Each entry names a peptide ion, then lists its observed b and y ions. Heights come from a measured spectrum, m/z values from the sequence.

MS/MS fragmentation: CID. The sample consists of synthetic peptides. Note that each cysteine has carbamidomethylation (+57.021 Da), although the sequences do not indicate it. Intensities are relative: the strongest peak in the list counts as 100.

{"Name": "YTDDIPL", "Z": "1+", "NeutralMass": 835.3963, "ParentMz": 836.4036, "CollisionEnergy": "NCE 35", "masses": [380.145, 495.172, 572.293, 608.256, 705.309], "heights": [2, 9, 3, 100, 2], "assignment": ["b3", "b4", "y5", "b5", "b6"]}

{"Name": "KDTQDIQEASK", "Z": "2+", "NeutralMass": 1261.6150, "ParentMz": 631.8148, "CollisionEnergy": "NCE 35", "masses": [234.145, 305.182, 434.225, 510.254, 558.762, 562.283, 567.767, 588.262, 675.367, 790.394, 918.453, 958.448, 1019.500, 1029.485, 1116.517, 1134.527], "heights": [33, 17, 17, 17, 17, 33, 33, 67, 67, 50, 17, 33, 67, 33, 50, 100], "assignment": ["y2", "y3", "y4", "y9²⁺", "b10²⁺", "y5", "y10²⁺", "b5", "y6", "y7", "y8", "b8", "y9", "b9", "b10", "y10"]}

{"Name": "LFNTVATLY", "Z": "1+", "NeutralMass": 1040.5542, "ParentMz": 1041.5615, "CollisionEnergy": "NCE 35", "masses": [575.319, 646.356, 747.404, 860.488], "heights": [10, 9, 16, 100], "assignment": ["b5", "b6", "b7", "b8"]}

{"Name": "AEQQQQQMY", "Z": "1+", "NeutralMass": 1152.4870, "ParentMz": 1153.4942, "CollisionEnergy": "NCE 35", "masses": [457.204, 569.239, 585.263, 697.297, 713.321, 825.356, 841.380, 953.415, 972.420], "heights": [2, 3, 9, 7, 19, 6, 32, 10, 100], "assignment": ["b4", "y4", "b5", "y5", "b6", "y6", "b7", "y7", "b8"]}

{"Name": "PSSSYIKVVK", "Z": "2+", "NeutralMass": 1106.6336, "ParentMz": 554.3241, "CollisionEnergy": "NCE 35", "masses": [185.092, 246.181, 272.124, 293.718, 345.250, 359.156, 375.250, 382.203, 418.766, 431.737, 462.282, 473.345, 481.271, 505.798, 522.219, 586.429, 635.304, 749.492, 763.398, 836.524, 862.467, 923.556, 961.535, 1010.588], "heights": [16, 15, 9, 6, 17, 8, 8, 6, 19, 16, 42, 29, 22, 70, 100, 35, 23, 38, 17, 32, 28, 82, 88, 45], "assignment": ["b2", "y2", "b3", "y5²⁺", "y3", "b4", "y6²⁺", "b7²⁺", "y7²⁺", "b8²⁺", "y8²⁺", "y4", "b9²⁺", "y9²⁺", "b5", "y5", "b6", "y6", "b7", "y7", "b8", "y8", "b9", "y9"]}

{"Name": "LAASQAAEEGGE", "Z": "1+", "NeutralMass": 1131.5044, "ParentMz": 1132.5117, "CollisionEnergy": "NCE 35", "masses": [391.146, 471.256, 520.189, 542.293, 591.226, 613.330, 662.263, 742.373, 790.321, 871.416, 877.353, 928.437, 948.391, 985.458, 1019.428], "heights": [2, 5, 1, 13, 7, 17, 20, 36, 10, 100, 14, 50, 36, 57, 1], "assignment": ["y4", "b5", "y5", "b6", "y6", "b7", "y7", "b8", "y8", "b9", "y9", "b10", "y10", "b11", "y11"]}

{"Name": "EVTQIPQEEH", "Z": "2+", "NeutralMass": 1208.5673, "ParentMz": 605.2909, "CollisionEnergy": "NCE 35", "masses": [229.118, 330.166, 414.162, 440.712, 458.225, 491.235, 542.221, 571.309, 639.273, 752.357, 880.416, 925.463, 981.464], "heights": [2, 1, 3, 16, 4, 13, 2, 22, 100, 12, 3, 1, 5], "assignment": ["b2", "b3", "y3", "y7²⁺", "b4", "y8²⁺", "y4", "b5", "y5", "y6", "y7", "b8", "y8"]}

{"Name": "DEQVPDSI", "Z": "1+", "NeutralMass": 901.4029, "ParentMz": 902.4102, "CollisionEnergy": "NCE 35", "masses": [373.135, 431.214, 472.204, 530.282, 569.257, 658.341, 684.284, 771.316, 787.383], "heights": [10, 100, 28, 8, 1, 7, 2, 26, 1], "assignment": ["b3", "y4", "b4", "y5", "b5", "y6", "b6", "b7", "y7"]}

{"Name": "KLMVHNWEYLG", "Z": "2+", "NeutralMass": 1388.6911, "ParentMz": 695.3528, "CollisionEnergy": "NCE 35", "masses": [352.187, 472.295, 481.229, 519.763, 601.295, 609.354, 657.837, 667.309, 723.397, 781.352, 909.476, 918.410, 1017.479, 1038.519, 1148.519, 1201.582, 1261.603], "heights": [2, 6, 1, 5, 78, 7, 100, 5, 4, 1, 4, 8, 3, 14, 3, 7, 2], "assignment": ["y3", "b4", "y4", "b8²⁺", "b9²⁺", "b5", "b10²⁺", "y5", "b6", "y6", "b7", "y7", "y8", "b8", "y9", "b9", "y10"]}

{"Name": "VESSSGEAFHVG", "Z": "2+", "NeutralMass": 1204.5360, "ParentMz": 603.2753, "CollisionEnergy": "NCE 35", "masses": [229.118, 312.167, 316.150, 403.182, 459.235, 489.220, 490.214, 516.225, 530.272, 547.236, 553.741, 565.759, 659.315, 676.278, 716.336, 747.316, 803.368, 890.400, 894.384, 977.432, 1031.443, 1106.475], "heights": [24, 13, 6, 2, 13, 11, 7, 9, 25, 6, 6, 26, 8, 8, 36, 7, 24, 17, 13, 100, 7, 3], "assignment": ["b2", "y3", "b3", "b4", "y4", "y10²⁺", "b5", "b10²⁺", "y5", "b6", "y11²⁺", "b11²⁺", "y6", "b7", "y7", "b8", "y8", "y9", "b9", "y10", "b10", "y11"]}

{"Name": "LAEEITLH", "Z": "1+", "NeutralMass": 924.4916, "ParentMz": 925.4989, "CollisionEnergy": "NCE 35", "masses": [269.161, 314.171, 370.208, 443.214, 483.293, 556.298, 612.335, 657.345, 741.378, 770.429, 812.415], "heights": [5, 3, 39, 34, 21, 29, 32, 100, 21, 79, 5], "assignment": ["y2", "b3", "y3", "b4", "y4", "b5", "y5", "b6", "y6", "b7", "y7"]}

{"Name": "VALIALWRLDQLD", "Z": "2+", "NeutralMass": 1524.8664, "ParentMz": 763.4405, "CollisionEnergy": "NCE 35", "masses": [247.129, 284.197, 375.187, 397.281, 462.295, 468.318, 473.243, 490.214, 518.837, 529.785, 565.304, 576.350, 581.402, 603.298, 640.380, 678.388, 696.922, 713.906, 767.481, 923.583, 945.479, 1036.667, 1058.563, 1129.600, 1151.693, 1242.684, 1279.752], "heights": [8, 3, 4, 5, 4, 5, 25, 5, 3, 2, 2, 4, 16, 17, 62, 12, 100, 15, 2, 27, 21, 27, 10, 8, 24, 2, 39], "assignment": ["y2", "b3", "y3", "b4", "b8²⁺", "b5", "y7²⁺", "y4", "b9²⁺", "y8²⁺", "y9²⁺", "b10²⁺", "b6", "y5", "b11²⁺", "y11²⁺", "b12²⁺", "y12²⁺", "b7", "b8", "y7", "b9", "y8", "y9", "b10", "y10", "b11"]}

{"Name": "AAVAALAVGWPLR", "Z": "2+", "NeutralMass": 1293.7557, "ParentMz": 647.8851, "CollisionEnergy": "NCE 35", "masses": [242.150, 288.203, 313.187, 384.224, 385.256, 497.308, 568.345, 571.335, 576.848, 612.367, 628.357, 667.414, 724.435, 727.425, 798.462, 910.515, 911.546, 982.583, 1007.567, 1053.620, 1120.651], "heights": [2, 2, 2, 4, 92, 15, 35, 100, 4, 3, 74, 39, 81, 31, 21, 83, 50, 3, 1, 3, 5], "assignment": ["b3", "y2", "b4", "b5", "y3", "b6", "b7", "y4", "y11²⁺", "y12²⁺", "y5", "b8", "b9", "y6", "y7", "b10", "y8", "y9", "b11", "y10", "b12"]}